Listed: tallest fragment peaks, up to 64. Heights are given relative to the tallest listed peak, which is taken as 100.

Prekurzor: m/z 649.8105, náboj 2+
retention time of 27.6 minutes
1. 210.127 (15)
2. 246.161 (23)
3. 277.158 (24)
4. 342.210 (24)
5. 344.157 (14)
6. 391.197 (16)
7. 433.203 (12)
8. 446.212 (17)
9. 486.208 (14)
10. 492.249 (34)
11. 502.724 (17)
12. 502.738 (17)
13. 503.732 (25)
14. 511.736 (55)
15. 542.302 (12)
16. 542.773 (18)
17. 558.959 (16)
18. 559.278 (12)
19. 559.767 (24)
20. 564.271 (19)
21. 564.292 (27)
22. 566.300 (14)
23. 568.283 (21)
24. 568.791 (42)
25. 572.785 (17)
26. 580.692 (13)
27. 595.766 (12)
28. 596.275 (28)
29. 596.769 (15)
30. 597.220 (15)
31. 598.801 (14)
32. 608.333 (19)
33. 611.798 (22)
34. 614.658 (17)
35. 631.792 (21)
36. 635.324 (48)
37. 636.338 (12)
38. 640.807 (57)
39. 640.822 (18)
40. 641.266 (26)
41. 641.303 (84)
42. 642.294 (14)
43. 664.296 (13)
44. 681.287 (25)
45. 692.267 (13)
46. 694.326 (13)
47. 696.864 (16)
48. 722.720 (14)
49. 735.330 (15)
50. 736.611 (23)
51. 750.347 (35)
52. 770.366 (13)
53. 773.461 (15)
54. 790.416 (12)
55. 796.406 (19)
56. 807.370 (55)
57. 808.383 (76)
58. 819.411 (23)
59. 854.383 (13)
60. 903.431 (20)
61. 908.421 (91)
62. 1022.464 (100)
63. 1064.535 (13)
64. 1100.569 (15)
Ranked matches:
  YLNTGDAGNFAR - confident, 99%
Formula: C56H83N17O19; Calculated mass: 1297.6051 Da; Explained intensity: 47%; Cleavages seen: 8 of 11; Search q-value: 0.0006; Observed mass: 1297.606 Da; Cleavage: one end was not made by the enzyme; Order taken from the database: G8-F10, A11-R12
Fragment matches: 1022.464 -> y10+, 908.421 -> y9+, 641.303 -> p-NH3++, 640.807 -> p-H2O++, 807.370 -> y8+, 511.736 -> y10++, 635.324 -> y6+, 750.347 -> y7+, 492.249 -> b4+, 564.292 -> y5+, 277.158 -> b2+, 559.767 -> y11-NH3++, 246.161 -> y2+, 568.283 -> y11++, 502.738 -> y10-H2O++, 391.197 -> b3+, 735.330 -> b7+, 664.296 -> b6+, 559.278 -> y11-H2O++

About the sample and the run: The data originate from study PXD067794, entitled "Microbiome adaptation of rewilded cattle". The sample material stems from Bos taurus. Sample details: material: feces; setting: rewilded free-ranging herd, forest and coastal foraging; extract: microbial cell protein, in-gel tryptic digest. Proteolysis: trypsin. Recorded on timsTOF Pro.